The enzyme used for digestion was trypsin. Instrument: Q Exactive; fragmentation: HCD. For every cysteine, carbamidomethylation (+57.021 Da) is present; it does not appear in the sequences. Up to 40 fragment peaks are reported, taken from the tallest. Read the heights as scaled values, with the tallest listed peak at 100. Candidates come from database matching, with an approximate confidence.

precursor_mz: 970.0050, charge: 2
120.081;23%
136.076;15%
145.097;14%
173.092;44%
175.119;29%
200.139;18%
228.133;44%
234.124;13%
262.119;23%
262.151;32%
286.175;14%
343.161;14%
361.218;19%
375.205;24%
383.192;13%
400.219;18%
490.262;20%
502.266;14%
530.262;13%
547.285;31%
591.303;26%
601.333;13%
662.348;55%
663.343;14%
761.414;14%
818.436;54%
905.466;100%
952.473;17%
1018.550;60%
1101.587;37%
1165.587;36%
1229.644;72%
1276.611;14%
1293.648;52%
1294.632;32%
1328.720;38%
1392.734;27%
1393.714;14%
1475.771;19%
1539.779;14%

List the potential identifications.
TALNFVQM(ox)LSGVATEVSR
Match probability: 99%
Other contenders: none

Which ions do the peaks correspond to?
y9 = 905.466, y12-CH4SO = 1229.644, y10 = 1018.550, y6 = 662.348, y8 = 818.436, y12 = 1293.648, b2 = 173.092, LN internal = 228.133, y13-CH4SO = 1328.720, y11-CH4SO = 1101.587, y11 = 1165.587, y2 = 262.151, b5 = 547.285, y1 = 175.119, y5 = 591.303, LNF internal = 375.205, NF internal = 262.119, immonium F = 120.081, y4 = 490.262, y3 = 361.218, b4 = 400.219, LN-CO internal = 200.139, y7 = 761.414, a2 = 145.097, y12-NH3 = 1276.611, y14 = 1539.779, b3 = 286.175, NF-CO internal = 234.124, b5-NH3 = 530.262, b4-NH3 = 383.192